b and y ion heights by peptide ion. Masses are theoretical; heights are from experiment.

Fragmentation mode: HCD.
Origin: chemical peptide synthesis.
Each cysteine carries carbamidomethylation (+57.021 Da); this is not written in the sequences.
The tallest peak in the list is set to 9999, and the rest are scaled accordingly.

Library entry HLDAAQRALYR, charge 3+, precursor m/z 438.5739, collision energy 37
MZ:175.119, relInt:6025, assignment:y1
MZ:251.150, relInt:3689, assignment:b2
MZ:338.182, relInt:1283, assignment:y2
MZ:366.177, relInt:476, assignment:b3
MZ:396.709, relInt:335, assignment:b7^2
MZ:403.735, relInt:324, assignment:y6^2
MZ:432.228, relInt:373, assignment:b8^2
MZ:437.214, relInt:1087, assignment:b4
MZ:439.254, relInt:1036, assignment:y7^2
MZ:451.266, relInt:1020, assignment:y3
MZ:474.772, relInt:9999, assignment:y8^2
MZ:508.251, relInt:517, assignment:b5
MZ:522.303, relInt:2678, assignment:y4
MZ:532.286, relInt:5180, assignment:y9^2
MZ:588.828, relInt:6406, assignment:y10^2

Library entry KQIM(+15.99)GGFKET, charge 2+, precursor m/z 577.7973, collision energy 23
MZ:120.066, relInt:324, assignment:y1
MZ:249.108, relInt:778, assignment:y2
MZ:257.161, relInt:287, assignment:b2
MZ:370.245, relInt:520, assignment:b3
MZ:377.203, relInt:600, assignment:y3
MZ:453.747, relInt:738, assignment:b8^2
MZ:513.750, relInt:335, assignment:y9^2
MZ:517.280, relInt:487, assignment:b4
MZ:518.268, relInt:9999, assignment:b9^2
MZ:524.271, relInt:125, assignment:y4
MZ:574.302, relInt:134, assignment:b5
MZ:581.293, relInt:98, assignment:y5
MZ:631.323, relInt:222, assignment:b6
MZ:638.314, relInt:564, assignment:y6
MZ:778.392, relInt:1521, assignment:b7
MZ:785.350, relInt:450, assignment:y7
MZ:898.434, relInt:801, assignment:y8
MZ:906.487, relInt:1743, assignment:b8
MZ:1026.492, relInt:740, assignment:y9

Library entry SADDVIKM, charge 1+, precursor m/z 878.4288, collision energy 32
MZ:159.076, relInt:1633, assignment:b2
MZ:274.103, relInt:1520, assignment:b3
MZ:278.153, relInt:5893, assignment:y2
MZ:389.130, relInt:9999, assignment:b4
MZ:391.237, relInt:2346, assignment:y3
MZ:488.199, relInt:7582, assignment:b5
MZ:490.306, relInt:343, assignment:y4
MZ:601.283, relInt:1157, assignment:b6
MZ:605.333, relInt:489, assignment:y5

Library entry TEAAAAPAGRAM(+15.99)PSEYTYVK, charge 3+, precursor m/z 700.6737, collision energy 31
MZ:147.113, relInt:1940, assignment:y1
MZ:231.098, relInt:8271, assignment:b2
MZ:246.181, relInt:1266, assignment:y2
MZ:302.135, relInt:4650, assignment:b3
MZ:373.172, relInt:1760, assignment:b4
MZ:409.245, relInt:1038, assignment:y3
MZ:444.209, relInt:1306, assignment:b5
MZ:510.292, relInt:237, assignment:y4
MZ:515.246, relInt:372, assignment:b6
MZ:673.356, relInt:844, assignment:y5
MZ:683.336, relInt:402, assignment:b8
MZ:793.388, relInt:9999, assignment:y14^2
MZ:828.906, relInt:3703, assignment:y15^2
MZ:864.425, relInt:4943, assignment:y16^2
MZ:899.943, relInt:3164, assignment:y17^2
MZ:935.462, relInt:4287, assignment:y18^2
MZ:986.483, relInt:873, assignment:y8

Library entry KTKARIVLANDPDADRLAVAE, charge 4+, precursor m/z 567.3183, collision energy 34
MZ:148.060, relInt:9999, assignment:y1
MZ:215.145, relInt:19, assignment:b4^2
MZ:219.098, relInt:6108, assignment:y2
MZ:230.150, relInt:339, assignment:b2
MZ:293.195, relInt:70, assignment:b5^2
MZ:318.166, relInt:245, assignment:y3
MZ:349.737, relInt:95, assignment:b6^2
MZ:358.245, relInt:41, assignment:b3
MZ:365.905, relInt:38, assignment:b10^3
MZ:389.203, relInt:29, assignment:y4
MZ:399.271, relInt:499, assignment:b7^2
MZ:404.247, relInt:134, assignment:b11^3
MZ:436.598, relInt:21, assignment:b12^3
MZ:455.813, relInt:812, assignment:b8^2
MZ:474.940, relInt:32, assignment:b13^3
MZ:491.332, relInt:893, assignment:b9^2
MZ:528.770, relInt:121, assignment:y10^2
MZ:548.353, relInt:759, assignment:b10^2
MZ:585.383, relInt:42, assignment:b5
MZ:588.995, relInt:527, assignment:b16^3
MZ:605.867, relInt:3042, assignment:b11^2
MZ:626.690, relInt:697, assignment:b17^3
MZ:650.369, relInt:2834, assignment:b18^3
MZ:654.393, relInt:52, assignment:b12^2
MZ:658.388, relInt:66, assignment:y6
MZ:683.392, relInt:995, assignment:b19^3
MZ:707.071, relInt:289, assignment:b20^3
MZ:711.907, relInt:233, assignment:b13^2
MZ:713.390, relInt:80, assignment:y20^3
MZ:773.415, relInt:189, assignment:y7
MZ:797.536, relInt:114, assignment:b7
MZ:804.939, relInt:61, assignment:b15^2
MZ:844.452, relInt:248, assignment:y8
MZ:882.989, relInt:57, assignment:b16^2
MZ:939.531, relInt:103, assignment:b17^2
MZ:959.479, relInt:116, assignment:y9
MZ:975.050, relInt:1099, assignment:b18^2
MZ:1024.584, relInt:268, assignment:b19^2
MZ:1056.532, relInt:52, assignment:y10
MZ:1095.700, relInt:62, assignment:b10
MZ:1210.727, relInt:44, assignment:b11

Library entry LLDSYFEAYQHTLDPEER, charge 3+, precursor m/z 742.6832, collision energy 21
MZ:175.119, relInt:194, assignment:y1
MZ:227.175, relInt:5004, assignment:b2
MZ:304.162, relInt:212, assignment:y2
MZ:342.202, relInt:1684, assignment:b3
MZ:429.234, relInt:734, assignment:b4
MZ:498.741, relInt:187, assignment:y8^2
MZ:530.257, relInt:2346, assignment:y4
MZ:562.770, relInt:175, assignment:y9^2
MZ:592.298, relInt:818, assignment:b5
MZ:644.302, relInt:702, assignment:y10^2
MZ:645.284, relInt:767, assignment:y5
MZ:679.820, relInt:970, assignment:y11^2
MZ:734.841, relInt:243, assignment:b12^2
MZ:739.366, relInt:303, assignment:b6
MZ:744.342, relInt:1584, assignment:y12^2
MZ:758.368, relInt:341, assignment:y6
MZ:791.383, relInt:292, assignment:b13^2
MZ:817.876, relInt:4006, assignment:y13^2
MZ:848.896, relInt:410, assignment:b14^2
MZ:859.416, relInt:318, assignment:y7
MZ:868.409, relInt:224, assignment:b7
MZ:899.408, relInt:1535, assignment:y14^2
MZ:942.924, relInt:2311, assignment:y15^2
MZ:1000.437, relInt:9999, assignment:y16^2
MZ:1056.979, relInt:1212, assignment:y17^2

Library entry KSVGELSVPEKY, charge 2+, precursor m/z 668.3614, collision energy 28
MZ:182.081, relInt:581, assignment:y1
MZ:216.134, relInt:794, assignment:b2
MZ:310.176, relInt:5349, assignment:y2
MZ:315.203, relInt:799, assignment:b3
MZ:372.224, relInt:266, assignment:b4
MZ:439.219, relInt:685, assignment:y3
MZ:449.256, relInt:112, assignment:b9^2
MZ:501.267, relInt:1102, assignment:b5
MZ:536.271, relInt:9999, assignment:y4
MZ:577.824, relInt:676, assignment:b11^2
MZ:614.351, relInt:1481, assignment:b6
MZ:635.340, relInt:659, assignment:y5
MZ:701.383, relInt:1407, assignment:b7
MZ:722.372, relInt:773, assignment:y6
MZ:800.451, relInt:9865, assignment:b8
MZ:835.456, relInt:833, assignment:y7
MZ:897.504, relInt:398, assignment:b9
MZ:964.499, relInt:177, assignment:y8
MZ:1021.520, relInt:1411, assignment:y9
MZ:1026.547, relInt:4073, assignment:b10
MZ:1120.589, relInt:1053, assignment:y10
MZ:1154.642, relInt:176, assignment:b11
MZ:1207.620, relInt:1696, assignment:y11

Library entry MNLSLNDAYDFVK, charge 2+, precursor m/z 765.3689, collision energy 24
MZ:147.113, relInt:914, assignment:y1
MZ:246.091, relInt:9999, assignment:b2
MZ:246.181, relInt:617, assignment:y2
MZ:359.175, relInt:3449, assignment:b3
MZ:393.250, relInt:885, assignment:y3
MZ:446.207, relInt:1391, assignment:b4
MZ:508.277, relInt:1069, assignment:y4
MZ:542.769, relInt:154, assignment:y9^2
MZ:559.291, relInt:500, assignment:b5
MZ:586.285, relInt:128, assignment:y10^2
MZ:642.827, relInt:1094, assignment:y11^2
MZ:671.340, relInt:1193, assignment:y5
MZ:673.334, relInt:254, assignment:b6
MZ:699.849, relInt:470, assignment:y12^2
MZ:742.377, relInt:1396, assignment:y6
MZ:788.361, relInt:202, assignment:b7
MZ:857.404, relInt:1810, assignment:y7
MZ:859.398, relInt:115, assignment:b8
MZ:971.447, relInt:5976, assignment:y8
MZ:1022.461, relInt:115, assignment:b9
MZ:1084.531, relInt:4104, assignment:y9
MZ:1137.488, relInt:127, assignment:b10
MZ:1171.563, relInt:8183, assignment:y10
MZ:1284.647, relInt:3308, assignment:y11
MZ:1383.625, relInt:84, assignment:b12
MZ:1398.690, relInt:537, assignment:y12

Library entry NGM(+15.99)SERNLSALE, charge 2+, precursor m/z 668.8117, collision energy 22
MZ:148.060, relInt:1931, assignment:y1
MZ:172.072, relInt:119, assignment:b2
MZ:261.145, relInt:6567, assignment:y2
MZ:319.107, relInt:599, assignment:b3
MZ:332.182, relInt:1278, assignment:y3
MZ:403.167, relInt:82, assignment:b7^2
MZ:419.214, relInt:1274, assignment:y4
MZ:459.709, relInt:980, assignment:b8^2
MZ:503.225, relInt:2425, assignment:b9^2
MZ:509.762, relInt:92, assignment:y9^2
MZ:532.298, relInt:171, assignment:y5
MZ:535.182, relInt:96, assignment:b5
MZ:538.743, relInt:7626, assignment:b10^2
MZ:583.280, relInt:147, assignment:y10^2
MZ:595.285, relInt:5195, assignment:b11^2
MZ:611.790, relInt:265, assignment:y11^2
MZ:691.283, relInt:323, assignment:b6
MZ:802.442, relInt:377, assignment:y7
MZ:805.326, relInt:341, assignment:b7
MZ:918.410, relInt:2766, assignment:b8
MZ:931.484, relInt:261, assignment:y8
MZ:1005.442, relInt:2878, assignment:b9
MZ:1018.516, relInt:983, assignment:y9
MZ:1076.479, relInt:9999, assignment:b10
MZ:1165.552, relInt:106, assignment:y10
MZ:1189.563, relInt:1173, assignment:b11